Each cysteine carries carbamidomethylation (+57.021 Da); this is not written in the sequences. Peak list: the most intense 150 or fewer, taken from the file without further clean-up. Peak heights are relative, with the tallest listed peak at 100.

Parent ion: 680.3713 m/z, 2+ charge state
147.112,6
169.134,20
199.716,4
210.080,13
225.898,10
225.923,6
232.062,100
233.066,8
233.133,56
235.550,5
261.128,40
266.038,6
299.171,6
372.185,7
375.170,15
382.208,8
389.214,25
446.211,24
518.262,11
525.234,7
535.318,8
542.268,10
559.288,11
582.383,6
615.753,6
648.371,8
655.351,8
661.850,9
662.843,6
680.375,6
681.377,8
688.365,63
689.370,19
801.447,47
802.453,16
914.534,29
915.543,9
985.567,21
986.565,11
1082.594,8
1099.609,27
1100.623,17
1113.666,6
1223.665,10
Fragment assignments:
147.11 y1
389.21 y3
518.26 y4
688.37 y6
801.45 y7
914.53 y8
985.57 y9
1099.61 y10
261.13 b2
375.17 b3
446.21 b4
559.29 b5
372.19 y3-NH3
1082.59 y10-NH3
382.21 b4-CH4SO
542.27 b5-NH3
655.35 b6-NH3
233.13 a2
648.37 precursor-CH4SO²⁺
299.17 int LNA
689.37 y6+i
802.45 y7+i
915.54 y8+i
986.57 y9+i
Possible identities:
  M(ox)LNALIGLENQK [very strong]
Modifications: oxidation on M1; Formula: C58H102N16O19S; Monoisotopic mass: 1358.7228 Da; Mass error: +3.9 ppm; Share of listed intensity explained: 65%; Backbone bonds with an ion: 8 of 11; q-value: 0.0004; Observed mass: 1358.728 Da; Order taken from the database: M1-L2, G7-L8, N10-Q11

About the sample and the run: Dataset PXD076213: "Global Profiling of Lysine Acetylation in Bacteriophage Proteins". The proteins underwent trypsin digestion. Instrument and fragmentation method: Q Exactive HF, HCD.